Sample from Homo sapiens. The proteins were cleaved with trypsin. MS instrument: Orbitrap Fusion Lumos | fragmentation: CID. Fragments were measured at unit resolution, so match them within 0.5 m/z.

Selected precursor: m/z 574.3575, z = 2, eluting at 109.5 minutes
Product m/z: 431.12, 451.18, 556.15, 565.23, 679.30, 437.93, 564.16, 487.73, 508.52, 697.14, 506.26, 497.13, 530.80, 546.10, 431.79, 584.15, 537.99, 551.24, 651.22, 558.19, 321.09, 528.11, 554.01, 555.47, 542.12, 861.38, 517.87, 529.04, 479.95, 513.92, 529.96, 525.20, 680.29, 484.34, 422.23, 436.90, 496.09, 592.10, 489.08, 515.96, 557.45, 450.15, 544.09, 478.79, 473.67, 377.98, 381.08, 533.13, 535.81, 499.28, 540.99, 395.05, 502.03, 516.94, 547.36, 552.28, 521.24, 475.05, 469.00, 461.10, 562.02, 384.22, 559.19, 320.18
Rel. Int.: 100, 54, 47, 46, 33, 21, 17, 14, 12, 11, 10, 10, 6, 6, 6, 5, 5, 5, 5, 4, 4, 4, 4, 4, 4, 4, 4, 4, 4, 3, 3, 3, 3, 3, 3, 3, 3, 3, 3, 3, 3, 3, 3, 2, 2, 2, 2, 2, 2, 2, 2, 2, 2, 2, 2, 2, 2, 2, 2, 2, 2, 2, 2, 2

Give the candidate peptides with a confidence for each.
(ac)-MLPLSIK(tmtpro)
Reliability: 0.98

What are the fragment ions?
431.12 y5^2+, 451.18 y1, 487.73 y6^2+, 497.13 b4, 564.16 y2, 565.23 precursor-H2O^2+, 584.15 b5, 651.22 y3, 679.30 b6-H2O, 680.29 b6-H2O isotope, 697.14 b6, 861.38 y5